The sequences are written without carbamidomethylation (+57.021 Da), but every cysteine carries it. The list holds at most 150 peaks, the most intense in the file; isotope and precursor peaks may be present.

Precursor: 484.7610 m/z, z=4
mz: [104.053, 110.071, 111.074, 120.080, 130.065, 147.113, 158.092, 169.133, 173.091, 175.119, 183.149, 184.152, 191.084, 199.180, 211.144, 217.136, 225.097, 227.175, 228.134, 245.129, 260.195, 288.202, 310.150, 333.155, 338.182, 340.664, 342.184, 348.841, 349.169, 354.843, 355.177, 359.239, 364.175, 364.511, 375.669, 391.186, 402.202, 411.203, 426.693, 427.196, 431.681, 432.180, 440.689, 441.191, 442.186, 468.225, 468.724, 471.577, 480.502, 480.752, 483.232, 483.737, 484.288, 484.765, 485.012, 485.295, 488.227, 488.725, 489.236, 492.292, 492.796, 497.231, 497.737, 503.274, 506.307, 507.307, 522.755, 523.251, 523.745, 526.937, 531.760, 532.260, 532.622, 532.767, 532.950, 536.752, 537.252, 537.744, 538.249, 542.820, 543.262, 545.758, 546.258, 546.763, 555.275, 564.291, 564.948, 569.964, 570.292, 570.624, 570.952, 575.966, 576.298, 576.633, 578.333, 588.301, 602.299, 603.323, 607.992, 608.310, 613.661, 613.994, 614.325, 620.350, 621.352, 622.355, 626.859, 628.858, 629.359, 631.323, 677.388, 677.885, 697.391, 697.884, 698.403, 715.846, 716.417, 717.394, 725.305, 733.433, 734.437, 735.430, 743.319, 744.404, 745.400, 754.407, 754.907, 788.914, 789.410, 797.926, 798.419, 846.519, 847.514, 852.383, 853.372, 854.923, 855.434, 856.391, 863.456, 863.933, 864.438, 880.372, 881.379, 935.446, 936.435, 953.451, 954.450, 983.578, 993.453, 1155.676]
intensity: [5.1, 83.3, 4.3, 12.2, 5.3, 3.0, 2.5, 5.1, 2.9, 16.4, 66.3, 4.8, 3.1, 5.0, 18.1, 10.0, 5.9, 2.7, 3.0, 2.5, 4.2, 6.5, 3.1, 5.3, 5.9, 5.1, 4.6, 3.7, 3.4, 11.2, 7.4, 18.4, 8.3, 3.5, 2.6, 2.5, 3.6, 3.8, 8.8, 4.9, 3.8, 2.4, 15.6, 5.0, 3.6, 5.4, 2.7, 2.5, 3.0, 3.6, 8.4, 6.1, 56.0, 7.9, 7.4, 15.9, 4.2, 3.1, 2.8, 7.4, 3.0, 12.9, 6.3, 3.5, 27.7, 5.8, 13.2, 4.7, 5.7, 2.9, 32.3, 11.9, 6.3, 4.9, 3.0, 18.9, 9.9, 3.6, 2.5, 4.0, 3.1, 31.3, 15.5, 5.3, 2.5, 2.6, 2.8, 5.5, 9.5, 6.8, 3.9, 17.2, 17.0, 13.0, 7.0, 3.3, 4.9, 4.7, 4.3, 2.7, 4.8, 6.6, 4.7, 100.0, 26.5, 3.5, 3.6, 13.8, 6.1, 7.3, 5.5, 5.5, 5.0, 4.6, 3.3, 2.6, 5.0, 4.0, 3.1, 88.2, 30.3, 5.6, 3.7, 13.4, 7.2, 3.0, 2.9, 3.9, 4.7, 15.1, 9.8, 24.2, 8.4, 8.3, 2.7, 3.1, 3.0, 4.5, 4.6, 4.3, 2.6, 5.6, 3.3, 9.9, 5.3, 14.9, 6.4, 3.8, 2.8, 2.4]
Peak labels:
175.119: y_1
288.202: y_2
359.239: y_3
506.307: y_4
620.350: y_5
733.433: y_6
846.519: y_7
983.578: y_8
492.292: y_8^2
542.820: y_9^2
578.333: y_10^2
628.858: y_11^2
697.391: y_12^2
754.407: y_13^2
503.274: y_13^3
797.926: y_14^2
575.966: y_15^3
613.661: y_16^3
211.144: b_2
342.184: b_3
543.262: b_5
340.664: b_6^2
391.186: b_7^2
953.451: b_9
545.758: b_10^2
364.175: b_10^3
602.299: b_11^2
158.092: y_1-17
603.323: y_5-17
788.914: y_14-18^2
411.203: b_4-18
935.446: b_9-18
468.225: b_9-18^2
536.752: b_10-18^2
183.149: a_2
480.502: parent-17^4
173.091: int TA
199.180: int IL-28
217.136: int IM-28
227.175: int IL
228.134: int LN
245.129: int IM
310.150: int HTA
333.155: int NFA
104.053: imm. M
110.071: imm. H
120.080: imm. F
111.074: imm. H M+1
184.152: a_2 M+1
364.511: b_10^3 M+1
468.724: b_9-18^2 M+1
480.752: parent-17^4 M+1
492.796: y_8^2 M+1
507.307: y_4 M+1
537.252: b_10-18^2 M+1
546.258: b_10^2 M+1
546.763: b_10^2 M+2
576.298: y_15^3 M+1
576.633: y_15^3 M+2
613.994: y_16^3 M+1
614.325: y_16^3 M+2
621.352: y_5 M+1
622.355: y_5 M+2
629.359: y_11^2 M+1
734.437: y_6 M+1
754.907: y_13^2 M+1
789.410: y_14-18^2 M+1
847.514: y_7 M+1
954.450: b_9 M+1
Peptide call: PIMSNHTATHILNFALR (almost certain, 99%)
Mods: none; Formula: C86H138N26O23S; Calculated mass: 1935.0149 Da; Error: +0.0 ppm; Matched intensity: 64%; Cleavages seen: 16 of 16; Protein match: Alanine--tRNA ligase, cytoplasmic (AARS1, P49588); Observed mass: 1935.015 Da; Order taken from the database: none

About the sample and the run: Source organism: Homo sapiens. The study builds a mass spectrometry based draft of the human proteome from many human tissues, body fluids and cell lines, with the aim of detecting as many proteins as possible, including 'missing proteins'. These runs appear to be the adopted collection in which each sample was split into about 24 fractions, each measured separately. enzyme=trypsin. MS2 fragmentation method: HCD.